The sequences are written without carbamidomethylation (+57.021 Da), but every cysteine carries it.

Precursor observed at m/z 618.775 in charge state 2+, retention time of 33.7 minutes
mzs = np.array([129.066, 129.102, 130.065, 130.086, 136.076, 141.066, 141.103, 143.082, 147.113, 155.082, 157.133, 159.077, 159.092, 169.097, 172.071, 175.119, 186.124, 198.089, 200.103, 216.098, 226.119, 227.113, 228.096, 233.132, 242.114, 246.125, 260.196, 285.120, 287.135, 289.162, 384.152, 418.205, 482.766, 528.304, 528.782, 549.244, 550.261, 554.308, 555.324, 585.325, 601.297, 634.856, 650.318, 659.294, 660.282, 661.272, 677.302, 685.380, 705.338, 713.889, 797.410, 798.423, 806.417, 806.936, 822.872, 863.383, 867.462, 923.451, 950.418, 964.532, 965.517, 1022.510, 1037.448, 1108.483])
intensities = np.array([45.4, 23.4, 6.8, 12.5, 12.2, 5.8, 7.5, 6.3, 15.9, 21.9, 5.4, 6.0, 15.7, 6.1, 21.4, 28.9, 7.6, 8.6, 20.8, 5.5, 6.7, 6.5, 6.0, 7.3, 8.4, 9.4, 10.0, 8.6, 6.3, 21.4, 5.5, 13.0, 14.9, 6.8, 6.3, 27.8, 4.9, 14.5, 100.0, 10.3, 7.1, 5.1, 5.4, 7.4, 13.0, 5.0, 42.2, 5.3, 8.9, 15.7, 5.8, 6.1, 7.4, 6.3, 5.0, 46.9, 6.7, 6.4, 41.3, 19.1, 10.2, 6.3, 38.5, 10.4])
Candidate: GAASSWQMENR, firm, 99%
Modified residues: none
Molecular formula: C50H77N17O18S
Monoisotopic mass: 1235.5353 Da
Intensity explained: 44%
Bond coverage: 9 of 10
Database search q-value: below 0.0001
From protein: NADP oxidoreductase, coenzyme F420-dependent:6-phosphogluconate dehydrogenase, NAD-binding (Rmet_4459, Q1LEV2)
Matched peaks: b2 129.066, internal AS-H2O 141.066, internal AA 143.082, internal AS 159.077, W immonium 159.092, y1 175.119, b3 200.103, b4 287.135, y2 289.162, y3 418.205, y4 549.244, y5-H2O 659.294, y5-NH3 660.282, y5 677.302, y6 863.383, y7 950.418, y8 1037.448, y9 1108.483

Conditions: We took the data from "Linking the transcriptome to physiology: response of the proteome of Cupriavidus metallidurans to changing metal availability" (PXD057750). This one is from Cupriavidus metallidurans CH34. Sample conditions: medium: Tris-buffered mineral salt medium with sodium gluconate. Protease for the digest: trypsin. Precursors were fragmented using HCD; instrument: Orbitrap Exploris 480.